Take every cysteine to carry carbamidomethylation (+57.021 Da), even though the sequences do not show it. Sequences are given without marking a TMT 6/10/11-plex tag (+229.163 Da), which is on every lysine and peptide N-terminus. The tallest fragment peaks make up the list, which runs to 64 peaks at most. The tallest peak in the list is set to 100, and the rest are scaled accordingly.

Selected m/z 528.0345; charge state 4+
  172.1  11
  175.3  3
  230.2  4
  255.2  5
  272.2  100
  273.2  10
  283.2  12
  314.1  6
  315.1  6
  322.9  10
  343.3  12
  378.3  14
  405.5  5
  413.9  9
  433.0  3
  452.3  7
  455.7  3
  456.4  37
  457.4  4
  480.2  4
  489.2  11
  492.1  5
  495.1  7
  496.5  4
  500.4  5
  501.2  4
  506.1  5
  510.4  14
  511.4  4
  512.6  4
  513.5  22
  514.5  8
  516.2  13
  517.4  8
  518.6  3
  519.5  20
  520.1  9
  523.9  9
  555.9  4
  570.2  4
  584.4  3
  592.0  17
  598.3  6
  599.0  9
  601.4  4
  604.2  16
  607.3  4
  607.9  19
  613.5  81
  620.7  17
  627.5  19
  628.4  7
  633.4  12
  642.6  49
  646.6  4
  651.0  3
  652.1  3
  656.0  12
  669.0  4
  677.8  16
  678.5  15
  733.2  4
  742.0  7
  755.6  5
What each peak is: none made
Rank 1: unknown
Neutral mass: 2108.109 Da

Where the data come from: Organism(s): Mus musculus. Sample details: strain: Diversity Outbred; material: heart; mixed in run: 10 mice of ages 6, 12 and 18 months, both sexes. The digestion used trypsin. Recorded with CID fragmentation (instrument: Orbitrap Fusion). Fragment m/z values are accurate only to about 0.5.